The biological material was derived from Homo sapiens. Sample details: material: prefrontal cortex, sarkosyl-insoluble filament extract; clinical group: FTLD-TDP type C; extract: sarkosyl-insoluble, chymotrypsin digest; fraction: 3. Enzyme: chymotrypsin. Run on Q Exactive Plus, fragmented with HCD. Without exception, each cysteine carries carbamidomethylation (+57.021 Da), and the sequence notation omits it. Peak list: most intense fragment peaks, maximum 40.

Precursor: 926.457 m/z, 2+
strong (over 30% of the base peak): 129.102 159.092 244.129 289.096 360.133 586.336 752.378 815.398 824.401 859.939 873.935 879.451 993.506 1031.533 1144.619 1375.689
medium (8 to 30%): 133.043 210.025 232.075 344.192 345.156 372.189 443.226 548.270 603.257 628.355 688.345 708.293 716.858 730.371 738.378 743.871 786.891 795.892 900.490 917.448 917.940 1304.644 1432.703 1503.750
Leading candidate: WGTKIKDAMICAGASGVS
Conf.: 99%
Alternative assignments: none close
Formula: C79H130N22O25S2 | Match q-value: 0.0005 | Measured neutral mass: 1850.899 Da | Order not shown by the fragments: W1-T3, K4-I5, K6-A8
Fragment matches: {"immonium C(cam)": 133.043, "immonium W": 159.092, "internal CA": 232.075, "y3-H2O": 244.129, "internal CAG": 289.096, "b3": 345.156, "internal CAGA": 360.133, "y7": 548.270, "b5": 586.336, "b12++": 688.345, "y8": 708.293, "b13++": 716.858, "b14-NH3++": 743.871, "b14++": 752.378, "b15-H2O++": 786.891, "b15++": 795.892, "b16-H2O++": 815.398, "b16++": 824.401, "b17++": 873.935, "b8": 900.490, "precursor-H2O++": 917.448, "precursor-NH3++": 917.940, "b9": 1031.533, "b10": 1144.619, "b11": 1304.644, "b12": 1375.689, "b13": 1432.703, "b14": 1503.750}